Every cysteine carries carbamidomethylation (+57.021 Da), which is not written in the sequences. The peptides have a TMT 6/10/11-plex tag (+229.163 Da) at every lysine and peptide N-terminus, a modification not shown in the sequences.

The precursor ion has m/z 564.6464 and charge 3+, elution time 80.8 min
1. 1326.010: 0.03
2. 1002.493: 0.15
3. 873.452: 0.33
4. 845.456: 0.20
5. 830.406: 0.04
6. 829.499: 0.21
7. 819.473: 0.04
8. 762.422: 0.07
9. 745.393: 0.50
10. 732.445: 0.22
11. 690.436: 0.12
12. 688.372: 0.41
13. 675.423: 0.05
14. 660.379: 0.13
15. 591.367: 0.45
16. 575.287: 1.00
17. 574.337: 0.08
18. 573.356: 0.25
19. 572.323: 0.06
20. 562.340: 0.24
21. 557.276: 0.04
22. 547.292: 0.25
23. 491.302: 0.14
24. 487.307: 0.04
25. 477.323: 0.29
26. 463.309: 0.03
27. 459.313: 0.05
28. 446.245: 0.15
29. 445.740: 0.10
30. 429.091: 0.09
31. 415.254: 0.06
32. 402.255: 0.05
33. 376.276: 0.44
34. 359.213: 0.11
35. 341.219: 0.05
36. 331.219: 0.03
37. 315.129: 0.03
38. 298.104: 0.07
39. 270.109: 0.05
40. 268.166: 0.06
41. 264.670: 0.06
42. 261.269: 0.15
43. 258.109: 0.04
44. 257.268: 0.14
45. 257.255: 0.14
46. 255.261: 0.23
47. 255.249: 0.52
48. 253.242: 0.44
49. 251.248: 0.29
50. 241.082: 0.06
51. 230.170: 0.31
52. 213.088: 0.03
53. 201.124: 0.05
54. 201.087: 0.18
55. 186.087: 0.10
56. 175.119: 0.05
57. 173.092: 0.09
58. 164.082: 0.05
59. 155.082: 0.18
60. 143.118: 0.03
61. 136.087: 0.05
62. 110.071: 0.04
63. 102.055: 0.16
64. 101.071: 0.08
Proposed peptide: ESELGQEVNTK
Probability: 0.99
Formula: C66[13C]8H124N16[15N]2O26
Share of listed intensity explained: 57%
Bonds covered: 10 of 10
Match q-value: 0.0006
Protein match: Apolipoprotein A-IV (A0A3Q2CTA7)
Residues: 54-64
Protein's organism: Cyprinodon variegatus
Neutral mass: 1690.917 Da
Order taken from the database: none
Peak identities:
ion	m/z
b3	575.287
b5	745.393
y3	591.367
y1	376.276
b4	688.372
b6	873.452
cleaved tag	230.170
y2	477.323
y3-H2O	573.356
a3	547.292
a6	845.456
Imm-E	102.055
b7	1002.493
b2	446.245
a4	660.379
y4	690.436
b1	359.213
internal GQ	186.087
Imm-Q	101.071
y3-NH3	574.337
y2-H2O	459.313
b3-H2O	557.276
internal QE	258.109
y5	819.473
a1	331.219
internal GQE	315.129

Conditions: This one is from Cyprinodon variegatus. Sample details: run type: fraction series; material: liver; sex: male; TMT mix: 5 ethinyl estradiol 100 ng/L pools and 5 solvent control (DMSO) pools; time: 7 days exposure. Proteins were subjected to digestion with trypsin. The data come from LTQ Orbitrap Elite.